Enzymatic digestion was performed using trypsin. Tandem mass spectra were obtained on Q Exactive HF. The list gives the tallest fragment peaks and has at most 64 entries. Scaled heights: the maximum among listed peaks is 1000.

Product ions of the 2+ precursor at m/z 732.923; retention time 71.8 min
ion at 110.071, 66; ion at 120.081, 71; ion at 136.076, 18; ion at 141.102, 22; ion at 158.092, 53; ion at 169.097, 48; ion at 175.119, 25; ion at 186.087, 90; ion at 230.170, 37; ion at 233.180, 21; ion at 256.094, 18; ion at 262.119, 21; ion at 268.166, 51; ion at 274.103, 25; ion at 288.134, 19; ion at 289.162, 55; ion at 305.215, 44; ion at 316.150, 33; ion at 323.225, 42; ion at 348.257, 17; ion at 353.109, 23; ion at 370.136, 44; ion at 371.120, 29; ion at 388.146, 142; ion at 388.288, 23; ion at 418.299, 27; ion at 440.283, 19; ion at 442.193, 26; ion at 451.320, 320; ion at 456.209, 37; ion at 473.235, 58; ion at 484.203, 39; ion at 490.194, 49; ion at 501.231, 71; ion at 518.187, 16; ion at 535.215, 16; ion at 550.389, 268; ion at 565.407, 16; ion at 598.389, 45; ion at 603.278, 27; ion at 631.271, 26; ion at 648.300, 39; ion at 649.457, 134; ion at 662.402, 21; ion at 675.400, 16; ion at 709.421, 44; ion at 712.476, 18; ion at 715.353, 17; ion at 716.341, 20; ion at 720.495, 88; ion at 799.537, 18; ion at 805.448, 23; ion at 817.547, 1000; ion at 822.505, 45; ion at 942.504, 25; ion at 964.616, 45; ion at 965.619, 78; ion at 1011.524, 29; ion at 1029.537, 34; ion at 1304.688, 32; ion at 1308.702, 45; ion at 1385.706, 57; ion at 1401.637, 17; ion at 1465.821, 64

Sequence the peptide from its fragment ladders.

Given a precursor m/z of 732.923 and a charge of 2+, the neutral mass equals 1463.831 Da.

y series from the C-terminal end, starting value H2O + H+ (19.018):
y1 451.320: +432.302 = K(+304.21)
y2 550.389: +99.069 = V
y3 649.457: +99.068 = V
y4 720.495: +71.038 = A
y5 817.547: +97.052 = P
y6 964.616: +147.069 = F
Gap from the last y ion to MH+: 500.22 = an unresolved gap

Reading from the N-terminal end, the b series starts at a proton (1.007):
b2 186.087: +185.080 = a mass that would fit A + N, or G + Q
b4 388.146: +202.059 = a mass that would fit A + M, or D + S
b5 501.231: +113.085 = L/I
b6 648.300: +147.069 = F

What the steps support is <gap 185.080><gap 202.059>LFPAVVK(tmtpro); they leave the rest open. Read L as L or I.

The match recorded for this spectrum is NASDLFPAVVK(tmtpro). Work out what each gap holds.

NA weighs 185.080, for the gap of 185.080.
SD weighs 202.059, for the gap of 202.059.
Calculated mass 1463.831 Da; observed 1463.831 Da.

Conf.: 99%
Ions assigned:
120.081 immonium F
141.102 PA-CO internal
158.092 a2
169.097 PA internal
186.087 b2
256.094 b3-NH3
268.166 PAV internal
274.103 ASD internal
305.215 intact tag
316.150 SDL internal
370.136 b4-H2O
371.120 b4-NH3
388.146 b4
451.320 y1
473.235 a5
484.203 b5-NH3
501.231 b5
550.389 y2
631.271 b6-NH3
648.300 b6
649.457 y3
720.495 y4
817.547 y5
964.616 y6